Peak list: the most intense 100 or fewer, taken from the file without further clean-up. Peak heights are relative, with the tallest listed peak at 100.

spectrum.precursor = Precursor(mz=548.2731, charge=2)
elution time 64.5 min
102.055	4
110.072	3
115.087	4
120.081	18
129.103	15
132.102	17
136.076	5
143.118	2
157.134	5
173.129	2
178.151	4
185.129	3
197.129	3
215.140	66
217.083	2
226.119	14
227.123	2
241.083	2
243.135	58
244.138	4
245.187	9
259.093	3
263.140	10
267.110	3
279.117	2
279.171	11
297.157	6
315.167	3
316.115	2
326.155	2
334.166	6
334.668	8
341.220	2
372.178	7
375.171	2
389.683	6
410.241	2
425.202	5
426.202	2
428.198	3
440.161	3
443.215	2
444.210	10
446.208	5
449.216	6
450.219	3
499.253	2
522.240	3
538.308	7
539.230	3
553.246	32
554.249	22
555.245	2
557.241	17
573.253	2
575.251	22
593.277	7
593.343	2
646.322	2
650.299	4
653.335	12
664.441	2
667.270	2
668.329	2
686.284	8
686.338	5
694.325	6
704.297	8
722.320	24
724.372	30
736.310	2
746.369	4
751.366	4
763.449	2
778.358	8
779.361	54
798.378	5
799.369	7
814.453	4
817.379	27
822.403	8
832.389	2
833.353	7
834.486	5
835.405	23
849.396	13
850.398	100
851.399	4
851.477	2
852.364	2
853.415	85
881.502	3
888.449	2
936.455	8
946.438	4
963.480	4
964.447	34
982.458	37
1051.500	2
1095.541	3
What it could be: {"LEEADKMFL": "99%"}
PTMs: none | Elemental formula: C49H78N10O16S | Calculated mass: 1094.5318 Da | Share of listed intensity explained: 50% | Backbone bonds with an ion: 8 of 8 | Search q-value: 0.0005 | From protein: EP300-interacting inhibitor of differentiation 1 (EID1, Q9Y6B2) | Protein positions: 128-136 | Observed mass: 1094.532 Da
Peak assignments:
  102.06 immonium E
  120.08 immonium F
  132.10 y1
  215.14 a2
  241.08 int EE-18
  243.14 b2
  244.14 b2 13C
  259.09 int EE
  279.12 int MF
  279.17 y2
  315.17 int ADK
  316.12 int EAD
  334.67 b6-18^2
  372.18 b3
  375.17 int DKM
  425.20 b4-18
  426.20 b4-18 13C
  443.22 b4
  444.21 int EADK
  446.21 int ADKM
  522.24 int DKMF
  538.31 y4
  653.34 y5
  668.33 b6-18
  686.34 b6
  724.37 y6
  799.37 b7-18
  817.38 b7
  835.41 y7-18
  853.42 y7
  936.46 a8
  946.44 b8-18
  964.45 b8
  982.46 y8
  1095.54 p

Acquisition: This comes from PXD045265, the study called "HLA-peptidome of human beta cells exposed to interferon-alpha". Sample: Homo sapiens. The sample: strain: ECN90 beta-cell line; material: pancreatic beta cells; treatment: interferon-alpha; fraction: odd HPLC fractions pool. The peptides were measured without protease digestion. Spectrometer: Q Exactive HF.